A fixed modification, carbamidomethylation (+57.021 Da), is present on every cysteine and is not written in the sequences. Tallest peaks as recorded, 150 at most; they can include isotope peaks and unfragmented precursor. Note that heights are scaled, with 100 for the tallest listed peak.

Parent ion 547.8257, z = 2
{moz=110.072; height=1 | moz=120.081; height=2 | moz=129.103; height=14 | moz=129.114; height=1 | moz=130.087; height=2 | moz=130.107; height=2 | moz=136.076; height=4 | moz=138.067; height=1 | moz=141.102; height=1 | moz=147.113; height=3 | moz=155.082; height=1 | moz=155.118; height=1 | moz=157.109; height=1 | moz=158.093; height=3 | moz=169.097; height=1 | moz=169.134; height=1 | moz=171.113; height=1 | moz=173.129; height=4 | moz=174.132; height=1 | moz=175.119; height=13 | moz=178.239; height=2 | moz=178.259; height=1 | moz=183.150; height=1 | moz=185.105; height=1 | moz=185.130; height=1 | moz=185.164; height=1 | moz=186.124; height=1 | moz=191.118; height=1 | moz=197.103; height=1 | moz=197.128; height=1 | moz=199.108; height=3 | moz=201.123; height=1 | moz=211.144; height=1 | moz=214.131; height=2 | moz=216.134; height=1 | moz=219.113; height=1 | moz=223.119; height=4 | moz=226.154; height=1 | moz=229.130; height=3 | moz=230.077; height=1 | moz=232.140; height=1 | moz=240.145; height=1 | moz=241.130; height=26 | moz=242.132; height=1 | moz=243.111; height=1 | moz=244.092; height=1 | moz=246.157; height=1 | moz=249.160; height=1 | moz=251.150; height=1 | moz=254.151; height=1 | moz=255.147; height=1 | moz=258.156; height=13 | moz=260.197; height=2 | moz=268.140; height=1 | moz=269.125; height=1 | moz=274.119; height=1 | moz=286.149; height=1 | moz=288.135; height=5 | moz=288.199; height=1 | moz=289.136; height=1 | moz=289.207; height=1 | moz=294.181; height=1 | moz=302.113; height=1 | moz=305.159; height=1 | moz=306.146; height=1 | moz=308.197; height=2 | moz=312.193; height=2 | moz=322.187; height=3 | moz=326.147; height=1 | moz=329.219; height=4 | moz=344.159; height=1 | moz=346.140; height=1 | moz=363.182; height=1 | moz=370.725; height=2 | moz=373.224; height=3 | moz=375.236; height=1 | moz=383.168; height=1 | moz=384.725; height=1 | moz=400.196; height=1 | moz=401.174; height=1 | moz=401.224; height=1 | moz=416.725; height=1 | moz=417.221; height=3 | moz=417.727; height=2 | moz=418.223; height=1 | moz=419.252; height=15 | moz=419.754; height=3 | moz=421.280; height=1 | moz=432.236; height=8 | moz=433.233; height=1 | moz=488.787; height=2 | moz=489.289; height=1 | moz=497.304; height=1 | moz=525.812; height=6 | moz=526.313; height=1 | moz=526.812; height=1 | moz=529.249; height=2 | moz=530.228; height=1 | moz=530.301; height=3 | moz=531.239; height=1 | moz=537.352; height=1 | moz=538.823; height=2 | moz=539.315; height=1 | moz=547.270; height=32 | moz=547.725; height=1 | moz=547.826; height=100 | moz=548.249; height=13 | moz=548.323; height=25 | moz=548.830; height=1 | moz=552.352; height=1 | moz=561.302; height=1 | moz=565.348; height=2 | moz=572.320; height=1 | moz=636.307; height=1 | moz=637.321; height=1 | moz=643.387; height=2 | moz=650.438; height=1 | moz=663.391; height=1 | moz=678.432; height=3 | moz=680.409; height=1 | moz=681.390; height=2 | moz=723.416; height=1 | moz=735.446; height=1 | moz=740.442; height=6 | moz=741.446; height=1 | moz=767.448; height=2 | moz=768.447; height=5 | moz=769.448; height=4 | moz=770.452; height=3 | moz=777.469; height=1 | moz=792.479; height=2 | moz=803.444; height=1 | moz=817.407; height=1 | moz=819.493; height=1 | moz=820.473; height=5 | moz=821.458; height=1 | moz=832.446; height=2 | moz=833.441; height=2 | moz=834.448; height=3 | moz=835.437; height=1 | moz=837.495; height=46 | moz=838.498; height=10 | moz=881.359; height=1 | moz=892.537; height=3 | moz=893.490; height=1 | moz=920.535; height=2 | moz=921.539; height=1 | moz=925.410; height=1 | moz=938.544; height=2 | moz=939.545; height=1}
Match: TRPPLIGGQR, confident
PTMs: none | Measured neutral mass: 1093.637 Da
Labelled peaks: 129.114 imm. R; 157.109 y1-H2O; 158.093 y1-NH3; 171.113 IG internal; 175.119 y1; 183.150 PL-CO internal; 211.144 PL internal; 240.145 b2-H2O; 241.130 b2-NH3; 242.132 b2-NH3 isotope; 243.111 GGQ internal; 258.156 b2; 286.149 y2-NH3; 308.197 PPL internal; 370.725 y7++; 400.196 y4-NH3; 417.221 y4; 418.223 y4 isotope; 419.252 y8++; 419.754 y8++ isotope; 421.280 PPLI internal; 488.787 y9-NH3++; 489.289 y9-NH3++ isotope; 497.304 y9++; 530.301 y5; 537.352 a5; 538.823 precursor-H2O++; 539.315 precursor-NH3++; 547.826 precursor++; 548.323 precursor++ isotope; 548.830 precursor++ 2nd isotope; 565.348 b5; 643.387 y6; 650.438 a6; 678.432 b6; 723.416 y7-NH3; 735.446 b7; 740.442 y7; 741.446 y7 isotope; 792.479 b8; 820.473 y8-NH3; 837.495 y8; 838.498 y8 isotope; 892.537 a9; 920.535 b9; 921.539 b9 isotope

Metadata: In terms of species, the sample is from Moorella thermoacetica ATCC 39073. Recorded for this sample: strain: ATCC 39073. The protease used was trypsin. Instrument used: Orbitrap Fusion Lumos. Fragmentation used: HCD.